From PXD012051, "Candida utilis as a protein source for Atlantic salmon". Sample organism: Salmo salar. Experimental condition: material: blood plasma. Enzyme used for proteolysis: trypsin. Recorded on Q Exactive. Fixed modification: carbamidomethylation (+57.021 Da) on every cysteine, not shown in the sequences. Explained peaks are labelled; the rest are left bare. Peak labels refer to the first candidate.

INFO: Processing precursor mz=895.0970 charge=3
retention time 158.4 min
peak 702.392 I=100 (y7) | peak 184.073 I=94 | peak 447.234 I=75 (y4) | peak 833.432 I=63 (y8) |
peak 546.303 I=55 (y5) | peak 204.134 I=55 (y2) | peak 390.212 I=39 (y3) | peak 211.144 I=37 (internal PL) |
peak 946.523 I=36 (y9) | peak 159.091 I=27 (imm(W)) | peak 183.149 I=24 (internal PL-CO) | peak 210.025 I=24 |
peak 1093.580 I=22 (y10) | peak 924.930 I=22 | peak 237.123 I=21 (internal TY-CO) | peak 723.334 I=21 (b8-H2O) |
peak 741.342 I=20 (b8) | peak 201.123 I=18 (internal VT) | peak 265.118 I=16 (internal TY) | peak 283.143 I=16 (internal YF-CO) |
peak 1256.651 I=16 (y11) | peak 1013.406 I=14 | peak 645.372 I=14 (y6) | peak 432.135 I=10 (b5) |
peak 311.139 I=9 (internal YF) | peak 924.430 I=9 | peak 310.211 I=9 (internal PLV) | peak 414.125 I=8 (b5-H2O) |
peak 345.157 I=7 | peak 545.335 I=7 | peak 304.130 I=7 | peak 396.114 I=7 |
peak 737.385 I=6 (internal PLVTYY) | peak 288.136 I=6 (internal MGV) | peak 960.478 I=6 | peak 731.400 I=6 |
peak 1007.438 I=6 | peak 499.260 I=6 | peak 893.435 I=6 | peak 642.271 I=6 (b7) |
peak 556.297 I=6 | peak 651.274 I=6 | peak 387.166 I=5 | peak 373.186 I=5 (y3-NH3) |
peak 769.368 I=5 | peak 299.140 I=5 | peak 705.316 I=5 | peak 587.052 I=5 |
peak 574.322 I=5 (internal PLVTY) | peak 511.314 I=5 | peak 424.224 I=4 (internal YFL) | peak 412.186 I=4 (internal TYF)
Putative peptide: GDDGSPLVTYYGTTYFLMGVVGWGK
Reliability: firm, 99%
Other candidates: none
Mods: none | Elemental formula: C125H179N27O37S | Bond coverage: 13 of 24 | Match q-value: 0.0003 | Protein: Coagulation factor VIIi (f7i, A0ABM3D8P3) | Organism: Salmo salar | Measured neutral mass: 2682.269 Da